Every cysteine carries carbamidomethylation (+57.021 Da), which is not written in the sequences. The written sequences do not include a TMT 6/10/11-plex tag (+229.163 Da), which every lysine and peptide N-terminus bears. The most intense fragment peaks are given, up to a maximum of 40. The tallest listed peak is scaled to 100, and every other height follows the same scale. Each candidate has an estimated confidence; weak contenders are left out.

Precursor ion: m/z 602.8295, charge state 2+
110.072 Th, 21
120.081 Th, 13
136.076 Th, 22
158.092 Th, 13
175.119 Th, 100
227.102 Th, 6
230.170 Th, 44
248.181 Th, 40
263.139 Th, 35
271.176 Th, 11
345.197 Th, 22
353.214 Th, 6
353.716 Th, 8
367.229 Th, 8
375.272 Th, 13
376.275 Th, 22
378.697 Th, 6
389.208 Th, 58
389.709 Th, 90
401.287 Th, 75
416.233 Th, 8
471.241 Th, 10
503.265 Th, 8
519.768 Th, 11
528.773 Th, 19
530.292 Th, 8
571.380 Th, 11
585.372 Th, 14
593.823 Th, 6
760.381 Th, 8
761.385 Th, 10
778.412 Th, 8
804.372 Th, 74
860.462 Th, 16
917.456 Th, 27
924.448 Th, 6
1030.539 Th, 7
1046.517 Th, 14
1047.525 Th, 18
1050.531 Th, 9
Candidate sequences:
1. DASWDLIR, 99%
Formula: C51[13C]4H86N13[15N]O16
Error: -0.5 ppm
Explained intensity: 45%
Bonds covered: 6 of 7
Observed mass: 1203.644 Da
Ions assigned:
110.072 Th, 21 unknown
120.081 Th, 13 unknown
136.076 Th, 22 unknown
158.092 Th, 13 y1-NH3
175.119 Th, 100 y1
227.102 Th, 6 unknown
230.170 Th, 44 intact tag
248.181 Th, 40 unknown
263.139 Th, 35 unknown
271.176 Th, 11 y2-NH3
345.197 Th, 22 b1
353.214 Th, 6 unknown
353.716 Th, 8 unknown
367.229 Th, 8 unknown
375.272 Th, 13 unknown
376.275 Th, 22 unknown
378.697 Th, 6 unknown
389.208 Th, 58 unknown
389.709 Th, 90 unknown
401.287 Th, 75 y3
416.233 Th, 8 b2
471.241 Th, 10 unknown
503.265 Th, 8 b3
519.768 Th, 11 unknown
528.773 Th, 19 unknown
530.292 Th, 8 unknown
571.380 Th, 11 unknown
585.372 Th, 14 unknown
593.823 Th, 6 parent-H2O(2+)
760.381 Th, 8 unknown
761.385 Th, 10 unknown
778.412 Th, 8 unknown
804.372 Th, 74 b5
860.462 Th, 16 y7
917.456 Th, 27 b6
924.448 Th, 6 unknown
1030.539 Th, 7 b7
1046.517 Th, 14 unknown
1047.525 Th, 18 unknown
1050.531 Th, 9 unknown

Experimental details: Source species: Oceanidesulfovibrio marinus. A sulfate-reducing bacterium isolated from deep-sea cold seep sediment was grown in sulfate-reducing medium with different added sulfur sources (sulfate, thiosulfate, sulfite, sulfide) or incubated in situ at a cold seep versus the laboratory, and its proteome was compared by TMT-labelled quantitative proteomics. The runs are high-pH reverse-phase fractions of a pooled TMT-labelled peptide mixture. Sample conditions: run type: fraction series; strain: CS1; material: cells. Digestion: trypsin. Instrument: Q Exactive Plus (fragmentation by HCD).